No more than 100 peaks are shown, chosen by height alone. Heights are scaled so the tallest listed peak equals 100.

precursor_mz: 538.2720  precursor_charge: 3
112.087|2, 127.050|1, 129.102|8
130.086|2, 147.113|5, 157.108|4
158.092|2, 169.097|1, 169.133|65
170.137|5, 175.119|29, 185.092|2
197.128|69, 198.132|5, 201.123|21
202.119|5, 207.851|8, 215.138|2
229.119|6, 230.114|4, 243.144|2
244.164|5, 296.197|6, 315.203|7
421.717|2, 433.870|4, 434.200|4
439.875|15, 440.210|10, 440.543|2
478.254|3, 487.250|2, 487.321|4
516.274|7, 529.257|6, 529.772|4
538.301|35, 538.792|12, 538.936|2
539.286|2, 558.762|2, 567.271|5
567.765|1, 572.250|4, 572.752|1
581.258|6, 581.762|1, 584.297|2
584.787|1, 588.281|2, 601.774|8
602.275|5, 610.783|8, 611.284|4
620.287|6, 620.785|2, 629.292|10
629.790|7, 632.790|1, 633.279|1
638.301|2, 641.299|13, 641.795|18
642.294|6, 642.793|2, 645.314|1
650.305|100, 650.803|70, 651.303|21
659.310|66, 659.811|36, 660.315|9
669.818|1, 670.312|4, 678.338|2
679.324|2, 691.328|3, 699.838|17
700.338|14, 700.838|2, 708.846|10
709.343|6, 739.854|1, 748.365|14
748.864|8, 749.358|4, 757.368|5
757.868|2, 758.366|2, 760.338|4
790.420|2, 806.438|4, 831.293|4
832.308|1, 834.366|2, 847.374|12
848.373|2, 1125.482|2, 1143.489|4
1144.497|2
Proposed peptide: VPVPSSGEEEDRRR - confident, 99%
Mods: none; Chemical formula: C65H109N23O25; Calculated monoisotopic mass: 1611.7965 Da; Mass error: -1.4 ppm; Share of listed intensity explained: 71%; Cleavages seen: 8 of 13; From protein: ESX secretion-associated protein EspG (RAM_44890, A0A9R0UE16); Residues: 158-171; Species: Amycolatopsis mediterranei; Precursor neutral mass: 1611.794 Da
Matched peaks: y1 +R 175.119, y3 +RR 487.321, y3^2 244.164, y9^2 567.271, y10^2 +S 610.783, y11^2 +P 659.310, y11^3 439.875, y12^2 +V 708.846, y13^2 +P 757.368, b2 +VP 197.128, b3 +V 296.197, b12^2 641.795, y1-18 157.108, y1-17 158.092, y6-18^2 421.717, y10-18^2 601.774, y11-18^2 650.305, y12-18^2 699.838, y13-18^2 748.365, b12-18^2 632.790, b12-17^2 633.279, a2 169.133, internal-PS 185.092, immonium R-17 112.087, a2 13C 170.137, b2 13C 198.132, y11^3 13C 440.210, y11^3 13C2 440.543, y10-18^2 13C 602.275, y10^2 13C 611.284, b12^2 13C 642.294, b12^2 13C2 642.793, y11-18^2 13C 650.803, y11-18^2 13C2 651.303, y11^2 13C 659.811, y11^2 13C2 660.315, y12-18^2 13C 700.338, y12-18^2 13C2 700.838, y12^2 13C 709.343, y13-18^2 13C 748.864, y13^2 13C 757.868, y13^2 13C2 758.366

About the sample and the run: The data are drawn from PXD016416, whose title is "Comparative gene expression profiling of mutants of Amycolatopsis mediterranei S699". Derived from Amycolatopsis mediterranei S699. Experimental condition: material: cells. Digested with trypsin. Mass spectrometer used: Q Exactive.